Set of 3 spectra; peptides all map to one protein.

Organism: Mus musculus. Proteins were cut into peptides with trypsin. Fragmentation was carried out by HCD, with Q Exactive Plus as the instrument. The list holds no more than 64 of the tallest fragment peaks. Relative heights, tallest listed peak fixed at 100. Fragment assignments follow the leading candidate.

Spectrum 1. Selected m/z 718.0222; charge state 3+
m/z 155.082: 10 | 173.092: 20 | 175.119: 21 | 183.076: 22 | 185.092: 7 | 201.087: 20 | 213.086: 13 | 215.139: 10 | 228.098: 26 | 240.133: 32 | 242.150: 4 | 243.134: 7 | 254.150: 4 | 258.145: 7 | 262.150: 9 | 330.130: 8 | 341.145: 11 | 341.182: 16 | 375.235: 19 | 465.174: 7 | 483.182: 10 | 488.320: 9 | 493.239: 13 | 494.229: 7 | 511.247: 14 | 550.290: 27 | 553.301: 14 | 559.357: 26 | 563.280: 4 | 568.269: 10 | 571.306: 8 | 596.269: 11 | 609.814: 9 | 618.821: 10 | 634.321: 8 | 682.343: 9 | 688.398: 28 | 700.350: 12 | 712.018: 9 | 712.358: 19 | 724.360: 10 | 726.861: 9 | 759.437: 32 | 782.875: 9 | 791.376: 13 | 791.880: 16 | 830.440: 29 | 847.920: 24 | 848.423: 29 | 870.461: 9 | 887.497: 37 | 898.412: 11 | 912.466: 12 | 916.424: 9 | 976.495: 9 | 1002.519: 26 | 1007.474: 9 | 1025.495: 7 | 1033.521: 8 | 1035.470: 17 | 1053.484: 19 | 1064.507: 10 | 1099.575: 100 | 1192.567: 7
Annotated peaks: 1099.58 -> y10, 887.50 -> y8, 240.13 -> internal EK-18, 759.44 -> y7, 848.42 -> y15^2+ 13C, 688.40 -> y6, 550.29 -> y10^2+, 1002.52 -> y9, 559.36 -> y5, 847.92 -> y15^2+, 183.08 -> b2-18, 175.12 -> y1, 201.09 -> b2, 173.09 -> a2, 1053.48 -> b9, 375.24 -> y3, 712.36 -> parent-18^3+ 13C, 1035.47 -> b9-18, 791.88 -> y14^2+ 13C, 553.30 -> b5-18, 213.09 -> internal PD, 791.38 -> y14^2+, 700.35 -> b6, 341.15 -> internal PDQ, 898.41 -> b8-18, 483.18 -> internal ESEH, 215.14 -> internal LE-28, 618.82 -> y11^2+, 726.86 -> y13^2+, 870.46 -> y8-17, 262.15 -> y2, 488.32 -> y4, 712.02 -> parent-18^3+, 976.50 -> y17^2+, 682.34 -> b6-18, 916.42 -> b8, 609.81 -> y11-18^2+, 330.13 -> b3, 571.31 -> b5, 258.15 -> internal EK, 185.09 -> internal PD-28, 243.13 -> internal LE, 1025.50 -> a9
Assignment: EAEKLESEHPDQAQ[Deamidated]AILSR (0.99)

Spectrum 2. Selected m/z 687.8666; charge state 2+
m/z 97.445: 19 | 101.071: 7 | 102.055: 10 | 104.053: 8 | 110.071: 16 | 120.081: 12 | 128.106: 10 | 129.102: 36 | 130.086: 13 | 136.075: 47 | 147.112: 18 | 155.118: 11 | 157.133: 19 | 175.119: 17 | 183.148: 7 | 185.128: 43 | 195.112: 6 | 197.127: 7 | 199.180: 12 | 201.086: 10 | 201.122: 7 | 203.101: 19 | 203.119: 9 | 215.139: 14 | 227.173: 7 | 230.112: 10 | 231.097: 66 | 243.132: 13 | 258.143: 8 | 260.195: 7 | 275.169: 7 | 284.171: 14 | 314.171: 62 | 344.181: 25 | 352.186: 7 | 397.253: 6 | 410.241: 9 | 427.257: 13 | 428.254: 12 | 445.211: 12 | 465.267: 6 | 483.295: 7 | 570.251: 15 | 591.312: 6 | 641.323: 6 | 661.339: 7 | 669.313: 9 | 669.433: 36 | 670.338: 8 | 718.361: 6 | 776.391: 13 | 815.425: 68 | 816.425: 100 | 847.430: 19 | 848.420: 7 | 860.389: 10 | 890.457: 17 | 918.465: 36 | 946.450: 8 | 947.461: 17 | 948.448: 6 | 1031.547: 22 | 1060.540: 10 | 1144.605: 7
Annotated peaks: 231.10 -> b2, 136.08 -> immonium Y, 129.10 -> y1-18, 918.47 -> y8, 344.18 -> b3, 1031.55 -> y9, 203.10 -> a2, 847.43 -> y7, 147.11 -> y1, 110.07 -> immonium H, 284.17 -> y2, 427.26 -> internal Q[Deamidated]ILA, 776.39 -> y6, 130.09 -> y1-17, 102.06 -> immonium E, 230.11 -> internal AAS, 397.25 -> y3
Assignment: TQ[Deamidated]ILAASYELHK (0.99)

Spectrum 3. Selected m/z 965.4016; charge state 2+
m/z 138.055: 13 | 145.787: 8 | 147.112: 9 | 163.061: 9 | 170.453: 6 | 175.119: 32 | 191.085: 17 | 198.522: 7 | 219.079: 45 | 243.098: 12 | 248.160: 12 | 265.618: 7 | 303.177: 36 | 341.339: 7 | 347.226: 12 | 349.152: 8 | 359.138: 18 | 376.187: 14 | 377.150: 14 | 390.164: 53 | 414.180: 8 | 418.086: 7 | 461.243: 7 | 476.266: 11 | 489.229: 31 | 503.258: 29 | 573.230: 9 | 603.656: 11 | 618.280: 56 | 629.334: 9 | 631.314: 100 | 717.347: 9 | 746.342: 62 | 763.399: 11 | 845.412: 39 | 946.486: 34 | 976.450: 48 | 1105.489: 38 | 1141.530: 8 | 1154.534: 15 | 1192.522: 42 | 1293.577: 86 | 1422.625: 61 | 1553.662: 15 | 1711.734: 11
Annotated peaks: 631.31 -> y6, 1293.58 -> y12, 746.34 -> y7, 1422.63 -> y13, 976.45 -> y9, 219.08 -> b2, 1192.52 -> y11, 845.41 -> y8, 1105.49 -> y10, 303.18 -> y2, 175.12 -> y1, 503.26 -> y4, 359.14 -> b4-18, 191.09 -> a2, 1553.66 -> y14, 377.15 -> b4, 1711.73 -> y16, 573.23 -> b6-64, 349.15 -> a4
Assignment: M[Oxidation]AGTMETSEMVN[Deamidated]GAAEQR (0.99)

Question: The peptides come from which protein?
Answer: Spectrin beta chain, non-erythrocytic 1 (Sptbn1, Q62261).